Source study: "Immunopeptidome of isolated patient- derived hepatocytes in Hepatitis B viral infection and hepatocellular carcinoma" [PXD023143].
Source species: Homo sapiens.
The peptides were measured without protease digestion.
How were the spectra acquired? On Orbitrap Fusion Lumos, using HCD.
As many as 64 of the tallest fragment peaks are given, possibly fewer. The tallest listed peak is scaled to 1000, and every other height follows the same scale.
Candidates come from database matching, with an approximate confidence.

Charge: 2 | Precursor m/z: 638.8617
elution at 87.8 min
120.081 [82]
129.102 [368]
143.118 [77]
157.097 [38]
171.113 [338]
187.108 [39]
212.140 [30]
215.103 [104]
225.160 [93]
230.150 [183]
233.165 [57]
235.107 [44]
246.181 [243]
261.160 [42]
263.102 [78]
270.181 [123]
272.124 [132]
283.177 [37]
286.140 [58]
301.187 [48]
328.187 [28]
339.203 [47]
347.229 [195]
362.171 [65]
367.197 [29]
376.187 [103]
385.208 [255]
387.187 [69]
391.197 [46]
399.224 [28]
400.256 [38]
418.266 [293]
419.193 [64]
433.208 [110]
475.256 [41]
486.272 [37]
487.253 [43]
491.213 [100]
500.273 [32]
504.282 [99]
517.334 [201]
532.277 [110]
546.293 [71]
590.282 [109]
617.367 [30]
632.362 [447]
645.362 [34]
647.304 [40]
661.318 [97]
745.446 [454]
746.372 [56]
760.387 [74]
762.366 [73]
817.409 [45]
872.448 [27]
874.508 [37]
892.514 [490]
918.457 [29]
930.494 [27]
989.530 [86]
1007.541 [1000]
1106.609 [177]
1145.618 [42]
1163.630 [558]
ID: LGVDFIDVATKV
Assignment confidence: 99%
Close rivals: nothing close
Precursor error: +1.1 ppm | Bonds covered: 10 of 11 | Protein's organism: Homo sapiens | Observed mass: 1275.709 Da | Order not fixed by the main ion series: K11-V12
Fragment matches: y2 246.181 | y3 347.229 | y4 418.266 | y5 517.334 | y6 632.362 | y7 745.446 | y8 892.514 | y9 1007.541 | y10 1106.609 | y11 1163.630 | b2 171.113 | b3 270.181 | b4 385.208 | b5 532.277 | b6 645.362 | b7 760.387 | b9 930.494 | y4-H2O 400.256 | y8-H2O 874.508 | y9-H2O 989.530 | y11-H2O 1145.618 | b4-H2O 367.197 | a2 143.118 | a5 504.282 | a6 617.367 | GV-CO internal 129.102 | GV internal 157.097 | VD-CO internal 187.108 | TK-H2O internal 212.140 | VD internal 215.103 | TK internal 230.150 | FI-CO internal 233.165 | DF-CO internal 235.107 | FI internal 261.160 | DF internal 263.102 | GVD internal 272.124 | ATK-H2O internal 283.177 | DVA internal 286.140 | ATK internal 301.187 | IDV internal 328.187 | VDF internal 362.171 | DFI internal 376.187 | DVAT internal 387.187 | IDVA internal 399.224 | GVDF internal 419.193 | VDFI internal 475.256 | DFID internal 491.213 | immonium F 120.081